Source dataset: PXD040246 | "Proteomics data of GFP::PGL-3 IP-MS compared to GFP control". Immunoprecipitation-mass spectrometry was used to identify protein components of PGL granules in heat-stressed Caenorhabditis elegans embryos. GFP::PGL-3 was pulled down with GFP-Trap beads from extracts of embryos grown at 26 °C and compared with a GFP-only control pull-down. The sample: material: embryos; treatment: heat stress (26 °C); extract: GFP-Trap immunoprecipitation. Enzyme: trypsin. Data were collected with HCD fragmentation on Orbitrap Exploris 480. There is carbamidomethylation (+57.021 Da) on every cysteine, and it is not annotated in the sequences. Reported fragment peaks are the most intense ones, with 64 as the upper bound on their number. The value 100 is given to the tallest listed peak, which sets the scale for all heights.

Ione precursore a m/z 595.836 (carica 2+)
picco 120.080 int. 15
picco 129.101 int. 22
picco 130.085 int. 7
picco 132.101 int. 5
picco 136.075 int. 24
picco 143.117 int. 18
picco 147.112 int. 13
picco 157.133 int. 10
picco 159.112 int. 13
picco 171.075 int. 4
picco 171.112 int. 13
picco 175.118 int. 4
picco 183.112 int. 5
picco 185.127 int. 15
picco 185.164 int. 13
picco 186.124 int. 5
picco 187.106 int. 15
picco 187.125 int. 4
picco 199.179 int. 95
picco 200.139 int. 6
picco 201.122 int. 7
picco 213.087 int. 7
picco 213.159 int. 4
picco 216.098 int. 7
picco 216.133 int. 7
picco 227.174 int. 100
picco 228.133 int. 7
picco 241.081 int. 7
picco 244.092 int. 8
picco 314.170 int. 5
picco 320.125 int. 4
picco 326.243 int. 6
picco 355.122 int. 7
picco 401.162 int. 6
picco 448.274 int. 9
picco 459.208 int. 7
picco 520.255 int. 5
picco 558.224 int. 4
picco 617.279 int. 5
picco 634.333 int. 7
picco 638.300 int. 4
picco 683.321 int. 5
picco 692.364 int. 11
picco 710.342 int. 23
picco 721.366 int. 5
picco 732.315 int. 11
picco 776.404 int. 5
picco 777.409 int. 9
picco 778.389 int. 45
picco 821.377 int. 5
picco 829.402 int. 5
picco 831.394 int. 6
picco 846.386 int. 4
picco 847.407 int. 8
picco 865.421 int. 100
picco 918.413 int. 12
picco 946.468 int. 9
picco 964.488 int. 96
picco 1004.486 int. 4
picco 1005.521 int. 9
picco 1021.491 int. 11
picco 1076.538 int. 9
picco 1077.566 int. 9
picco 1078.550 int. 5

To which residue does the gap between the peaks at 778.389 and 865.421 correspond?
Gap of 87.032 observed, consistent with residue mass 87.032 for serine (S).

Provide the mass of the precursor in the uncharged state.
1189.657 Da; that is (m/z − 1.00728) times 2.

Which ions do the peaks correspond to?
129.101 [y1-H2O]; 130.085 [y1-NH3]; 147.112 [y1]; 159.112 [int(VS-CO)]; 185.164 [int(LV-CO)]; 187.106 [int(VS)]; 199.179 [a2]; 213.159 [int(LV)]; 216.098 [int(GSA)]; 227.174 [b2]; 326.243 [b3]; 448.274 [y4]; 634.333 [y6]; 721.366 [y7]; 778.389 [y8]; 847.407 [y9-H2O]; 865.421 [y9]; 964.488 [y10]; 1077.566 [y11]

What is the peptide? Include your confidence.
#1 LLVSGSADSTLK: 99%

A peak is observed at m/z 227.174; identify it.
mz=227.174; ion=b2; description=the first 2 residues (LL), charge 1+